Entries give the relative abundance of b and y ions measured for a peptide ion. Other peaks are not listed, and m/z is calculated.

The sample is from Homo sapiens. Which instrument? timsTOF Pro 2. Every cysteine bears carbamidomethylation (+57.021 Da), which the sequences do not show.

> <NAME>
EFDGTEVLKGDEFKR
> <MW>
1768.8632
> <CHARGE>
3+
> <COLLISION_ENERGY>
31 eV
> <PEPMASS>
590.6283
# Product m/z	Relative intensity	label
376.190	95	y6^2
392.145	52	b3
496.780	32	y8^2
546.314	83	y9^2
579.325	54	y4
610.835	85	y10^2
661.359	69	y11^2
689.870	100	y12^2
734.336	35	b13^2
747.383	85	y13^2
751.373	38	y6
778.325	64	b7
820.918	69	y14^2
879.468	48	y7
992.552	51	y8

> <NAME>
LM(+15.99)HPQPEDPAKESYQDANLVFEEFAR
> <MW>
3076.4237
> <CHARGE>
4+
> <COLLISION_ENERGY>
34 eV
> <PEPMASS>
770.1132
# Product m/z	Relative intensity	label
398.186	33	b3
399.693	33	y6^2
482.713	24	b8^2
505.769	26	y8^2
522.267	29	y4
623.297	25	b5
630.806	43	b11^2
651.310	24	y5
738.843	32	b13^2
798.378	100	y6
801.383	35	y13^2
849.392	27	b7
884.404	31	b15^2
897.446	36	y7
909.421	27	y15^2
941.917	24	b16^2
964.419	24	b8
977.436	20	b17^2
1010.531	25	y8
1034.458	33	b18^2
1057.513	22	y18^2
1091.000	33	b19^2
1124.573	20	y9
1132.509	39	b10
1140.534	20	b20^2

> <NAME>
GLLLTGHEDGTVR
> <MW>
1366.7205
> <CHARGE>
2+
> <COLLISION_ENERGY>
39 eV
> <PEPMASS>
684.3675
# Product m/z	Relative intensity	label
274.187	38	y2
284.197	100	b3
397.281	31	b4
432.257	66	y4
498.329	46	b5
547.283	57	y5
555.350	73	b6
676.326	22	y6
692.409	49	b7
813.385	62	y7
821.452	35	b8
870.406	46	y8
936.479	45	b9
971.454	29	y9
993.500	37	b10
1084.538	72	y10
1094.548	28	b11
1193.616	23	b12
1197.622	34	y11

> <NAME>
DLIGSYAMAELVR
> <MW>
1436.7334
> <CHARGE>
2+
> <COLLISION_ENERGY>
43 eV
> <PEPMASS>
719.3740
# Product m/z	Relative intensity	label
229.118	52	b2
342.202	85	b3
399.224	60	b4
516.314	37	y4
587.351	100	y5
718.392	63	y6
789.429	77	y7
952.492	98	y8
1039.524	65	y9
1096.546	66	y10
1209.630	7	y11